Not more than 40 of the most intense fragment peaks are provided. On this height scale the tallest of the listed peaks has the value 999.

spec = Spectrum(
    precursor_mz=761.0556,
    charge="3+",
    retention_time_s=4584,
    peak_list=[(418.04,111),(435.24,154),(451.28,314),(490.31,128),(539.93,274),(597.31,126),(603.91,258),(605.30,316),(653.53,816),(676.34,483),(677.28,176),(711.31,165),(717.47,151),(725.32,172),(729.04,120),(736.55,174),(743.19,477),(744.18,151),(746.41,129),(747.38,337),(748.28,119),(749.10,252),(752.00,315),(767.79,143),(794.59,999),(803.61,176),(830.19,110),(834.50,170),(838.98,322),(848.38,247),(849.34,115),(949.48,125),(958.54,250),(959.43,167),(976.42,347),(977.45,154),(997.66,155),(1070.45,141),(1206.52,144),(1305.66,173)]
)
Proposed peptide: [TMTpro]-IESSIDEQVQTAADDSLR
Certainty: secure
Modifications: a TMTpro tag on the N-terminus | Elemental formula: C88[13C]7H158N24[15N]2O38 | Error: +1.9 ppm | Explained intensity: 66% | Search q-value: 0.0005 | Order not shown by the fragments: I1-I5, D15-S16, L17-R18
Annotation: 794.59 [b12-H2O++], 653.53 [b9++], 676.34 [y6], 976.42 [y9], 747.38 [y7], 838.98 [b13++], 605.30 [y5], 539.93 [b7++], 603.91 [b8++], 848.38 [y8], 803.61 [b12++], 677.28 [y6 iso1], 1305.66 [b9], 834.50 [b5], 997.66 [b16++], 977.45 [y9 iso1], 717.47 [b10++], 1206.52 [b8], 767.79 [b11++], 490.31 [y4], 949.48 [b6], 748.28 [y7 iso1], 849.34 [y8 iso1]

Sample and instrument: The sample was taken from Homo sapiens. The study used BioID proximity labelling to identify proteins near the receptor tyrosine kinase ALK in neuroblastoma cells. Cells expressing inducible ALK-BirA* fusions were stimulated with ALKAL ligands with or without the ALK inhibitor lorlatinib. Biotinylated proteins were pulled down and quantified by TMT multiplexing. Recorded for this sample: strain: neuroblastoma cell line expressing inducible ALK-BirA*; material: cells; extract: streptavidin pull-down of biotinylated proteins. Protein cleavage by trypsin. Mass spectrometer: Orbitrap Fusion Lumos. Fragmentation method: CID. Fragment m/z values are accurate only to about 0.5.